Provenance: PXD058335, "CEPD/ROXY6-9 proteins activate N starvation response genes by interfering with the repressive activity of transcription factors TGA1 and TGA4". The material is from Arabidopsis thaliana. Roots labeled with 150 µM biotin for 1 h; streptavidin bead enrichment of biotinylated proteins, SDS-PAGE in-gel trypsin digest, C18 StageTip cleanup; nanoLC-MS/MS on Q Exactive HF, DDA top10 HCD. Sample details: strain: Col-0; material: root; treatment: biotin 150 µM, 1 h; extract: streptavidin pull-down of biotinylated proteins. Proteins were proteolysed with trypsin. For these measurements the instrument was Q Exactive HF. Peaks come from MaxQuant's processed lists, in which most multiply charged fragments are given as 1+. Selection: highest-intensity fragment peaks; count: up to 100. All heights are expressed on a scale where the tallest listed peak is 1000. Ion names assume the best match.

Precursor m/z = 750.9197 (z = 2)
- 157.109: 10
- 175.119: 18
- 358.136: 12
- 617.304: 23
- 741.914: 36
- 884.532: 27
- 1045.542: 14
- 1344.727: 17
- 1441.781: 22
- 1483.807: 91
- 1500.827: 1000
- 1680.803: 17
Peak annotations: y1 +R = 175.119, y7 = 884.532, y11 = 1344.727, b5 = 617.304, y1-H2O = 157.109, precursor-H2O++ = 741.914, precursor = 1500.827
Rank 1: RPFTDLQQVQLR
Posterior probability: 90%
Close rivals: -
Modified residues: none | Calculated mass: 1499.8209 Da | Matched intensity: 88% | Cleavages seen: 3 of 11 | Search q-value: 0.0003 | Observed mass: 1499.825 Da